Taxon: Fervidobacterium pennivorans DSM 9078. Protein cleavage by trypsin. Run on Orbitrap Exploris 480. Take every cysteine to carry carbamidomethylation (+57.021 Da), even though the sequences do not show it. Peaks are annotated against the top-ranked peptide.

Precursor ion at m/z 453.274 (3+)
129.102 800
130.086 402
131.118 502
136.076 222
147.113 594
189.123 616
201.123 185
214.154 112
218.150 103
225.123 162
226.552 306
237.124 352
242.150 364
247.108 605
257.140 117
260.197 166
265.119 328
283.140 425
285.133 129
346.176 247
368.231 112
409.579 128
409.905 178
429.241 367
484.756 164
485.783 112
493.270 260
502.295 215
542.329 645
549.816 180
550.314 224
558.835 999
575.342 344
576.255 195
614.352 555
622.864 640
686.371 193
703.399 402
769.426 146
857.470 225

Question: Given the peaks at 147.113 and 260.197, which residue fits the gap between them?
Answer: Observed 113.084, residue mass 113.084, matched to leucine or isoleucine (L/I).

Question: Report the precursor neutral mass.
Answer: That works out to 1356.800 Da: (m/z − 1.00728) × 3.

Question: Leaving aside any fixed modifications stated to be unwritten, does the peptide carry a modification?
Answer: No.

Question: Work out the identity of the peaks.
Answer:
y(1) 147.113
y(2) 260.197
y(5) 542.329
y(9)²⁺ 502.295
y(10)²⁺ 558.835
y(11)²⁺ 622.864
b(2) 242.150
b(9)²⁺ 485.783
b(10)²⁺ 549.816
y(1)-H2O 129.102
y(1)-NH3 130.086
y(11)-NH3²⁺ 614.352
b(2)-NH3 225.123
a(2) 214.154
internal-PGQ 283.140
b(10)²⁺ isotope 550.314

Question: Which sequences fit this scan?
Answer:
1. IQLARPHPGQIK 99%

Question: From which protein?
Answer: Histidine ammonia-lyase (Ferpe_0368, H9UAG5), residues 247 to 258.

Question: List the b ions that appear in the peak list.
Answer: b2, b9 and b10.

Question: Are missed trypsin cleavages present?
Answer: No site was missed.

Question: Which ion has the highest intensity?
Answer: Ion: y(10)²⁺. m/z: 558.835. Corresponds to the last 10 residues (LARPHPGQIK), charge 2+.